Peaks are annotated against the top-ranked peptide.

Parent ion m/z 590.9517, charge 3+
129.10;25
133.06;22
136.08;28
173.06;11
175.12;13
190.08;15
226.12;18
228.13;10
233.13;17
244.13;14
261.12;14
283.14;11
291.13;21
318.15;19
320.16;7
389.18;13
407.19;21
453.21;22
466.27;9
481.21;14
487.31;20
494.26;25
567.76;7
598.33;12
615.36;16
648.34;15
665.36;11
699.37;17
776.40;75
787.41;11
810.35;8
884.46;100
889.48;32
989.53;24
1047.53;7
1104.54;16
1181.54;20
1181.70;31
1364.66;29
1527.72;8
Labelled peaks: 175.12 [y(1)], 487.31 [y(4)], 615.36 [y(5)], 787.41 [y(7)], 884.46 [y(8)], 1047.53 [y(9)], 1104.54 [y(10)], 1364.66 [y(12)], 1527.72 [y(13)], 244.13 [b(2)], 407.19 [b(3)], 598.33 [y(5)-NH3], 226.12 [b(2)-H2O], 389.18 [b(3)-H2O], 173.06 [internal-GD], 233.13 [internal-YP-CO], 261.12 [internal-YP], 318.15 [internal-PYG], 481.21 [internal-YPYG], 136.08 [Imm-Y]
Sequence: DKYPYGYPGDQPSKR
Conf.: very strong
Chemical formula: C80H115N21O25
Calculated mass: 1769.8373 Da
Precursor mass error: -2.3 ppm
Bond coverage: 9 of 14

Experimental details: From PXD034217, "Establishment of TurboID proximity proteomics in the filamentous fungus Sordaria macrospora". Sample origin: Sordaria macrospora. Mycelium ground in liquid nitrogen, lysed, SDS-denatured; biotinylated proteins enriched on Strep-Tactin Sepharose, short SDS-PAGE, in-gel trypsin digest, C18 StageTips; nanoLC C18 50 cm, Q Exactive HF, HCD, label-free quantification (MaxQuant). Experimental condition: material: mycelium; medium: Sordaria Westergaard's medium with 50 nM biotin and 40 mg/L arginine; time: 4 days growth; treatment: biotin boost 10 µM, 30 min; extract: biotin affinity purification (Strep-Tactin). The digesting enzyme was trypsin. Run on Q Exactive HF. The software merged each recognised isotope cluster into one peak at charge 1.